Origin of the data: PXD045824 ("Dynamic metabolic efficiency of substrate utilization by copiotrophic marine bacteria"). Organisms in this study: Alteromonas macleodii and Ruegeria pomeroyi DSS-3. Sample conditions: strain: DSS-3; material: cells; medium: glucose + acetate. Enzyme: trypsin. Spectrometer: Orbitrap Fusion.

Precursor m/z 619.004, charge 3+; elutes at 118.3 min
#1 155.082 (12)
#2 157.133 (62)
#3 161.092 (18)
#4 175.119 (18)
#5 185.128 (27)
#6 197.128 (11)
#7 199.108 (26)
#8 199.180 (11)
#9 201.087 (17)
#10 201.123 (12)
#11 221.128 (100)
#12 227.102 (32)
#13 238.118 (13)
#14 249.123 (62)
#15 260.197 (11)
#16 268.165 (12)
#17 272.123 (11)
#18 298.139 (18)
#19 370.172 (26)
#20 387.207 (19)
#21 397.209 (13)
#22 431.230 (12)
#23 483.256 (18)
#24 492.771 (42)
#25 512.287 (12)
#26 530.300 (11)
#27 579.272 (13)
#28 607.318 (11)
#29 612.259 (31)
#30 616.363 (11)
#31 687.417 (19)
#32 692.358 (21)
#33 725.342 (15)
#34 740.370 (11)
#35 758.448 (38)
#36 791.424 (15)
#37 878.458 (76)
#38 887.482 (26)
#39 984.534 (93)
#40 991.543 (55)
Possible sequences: {"AIFGPGTNIPEAAQDILK": 0.90}
Chemical formula: C84H135N21O26; Cleavages seen: 5 of 17; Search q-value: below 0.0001; Organism: Ruegeria pomeroyi
Labelled peaks:
#1 155.082 (12) "none"
#2 157.133 (62) "a2"
#3 161.092 (18) "none"
#4 175.119 (18) "none"
#5 185.128 (27) "b2"
#6 197.128 (11) "none"
#7 199.108 (26) "none"
#8 199.180 (11) "none"
#9 201.087 (17) "none"
#10 201.123 (12) "none"
#11 221.128 (100) "none"
#12 227.102 (32) "none"
#13 238.118 (13) "none"
#14 249.123 (62) "none"
#15 260.197 (11) "y2"
#16 268.165 (12) "none"
#17 272.123 (11) "int(EAA)"
#18 298.139 (18) "int(PEA)"
#19 370.172 (26) "int(PGTN)"
#20 387.207 (19) "none"
#21 397.209 (13) "none"
#22 431.230 (12) "none"
#23 483.256 (18) "int(PGTNI)"
#24 492.771 (42) "y9 2+"
#25 512.287 (12) "none"
#26 530.300 (11) "none"
#27 579.272 (13) "none"
#28 607.318 (11) "none"
#29 612.259 (31) "int(PEAAQD)"
#30 616.363 (11) "y5"
#31 687.417 (19) "none"
#32 692.358 (21) "none"
#33 725.342 (15) "none"
#34 740.370 (11) "b8-H2O"
#35 758.448 (38) "none"
#36 791.424 (15) "none"
#37 878.458 (76) "none"
#38 887.482 (26) "y8"
#39 984.534 (93) "y9"
#40 991.543 (55) "none"